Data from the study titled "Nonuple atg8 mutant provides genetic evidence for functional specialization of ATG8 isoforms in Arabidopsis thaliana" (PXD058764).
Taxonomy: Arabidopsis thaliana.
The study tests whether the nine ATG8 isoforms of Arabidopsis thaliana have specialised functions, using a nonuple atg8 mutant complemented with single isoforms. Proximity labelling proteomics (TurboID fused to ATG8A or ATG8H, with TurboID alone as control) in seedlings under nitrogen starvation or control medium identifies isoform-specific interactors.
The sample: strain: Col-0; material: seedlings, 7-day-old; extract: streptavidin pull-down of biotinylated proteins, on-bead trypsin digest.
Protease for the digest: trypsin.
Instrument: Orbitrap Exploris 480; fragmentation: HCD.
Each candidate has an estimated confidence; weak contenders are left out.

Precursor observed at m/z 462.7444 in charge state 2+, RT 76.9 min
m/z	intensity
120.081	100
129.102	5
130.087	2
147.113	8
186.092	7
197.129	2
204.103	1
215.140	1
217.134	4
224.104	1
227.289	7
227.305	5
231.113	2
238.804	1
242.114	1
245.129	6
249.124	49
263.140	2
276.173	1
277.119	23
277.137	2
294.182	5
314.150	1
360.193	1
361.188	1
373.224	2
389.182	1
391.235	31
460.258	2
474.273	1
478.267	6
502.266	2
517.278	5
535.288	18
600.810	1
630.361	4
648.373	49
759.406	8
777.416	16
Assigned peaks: 147.113 -> y1, 294.182 -> y2, 391.235 -> y3, 478.267 -> y4, 535.288 -> y5, 648.373 -> y6, 777.416 -> y7, 277.119 -> b2, 129.102 -> y1-H2O, 130.087 -> y1-NH3, 276.173 -> y2-H2O, 373.224 -> y3-H2O, 460.258 -> y4-H2O, 517.278 -> y5-H2O, 630.361 -> y6-H2O, 759.406 -> y7-H2O, 249.124 -> a2, 217.134 -> int(PF-CO), 224.104 -> int(GSP-H2O), 242.114 -> int(GSP), 245.129 -> int(PF), 389.182 -> int(GSPF), 120.081 -> Imm-F
Leading candidate: FELGSPFK
Match probability: 99%
Calculated monoisotopic mass: 923.4753 Da; Error: -1.1 ppm; Explained intensity: 91%; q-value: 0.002; Neutral mass: 923.474 Da; Stretches of unproven order: none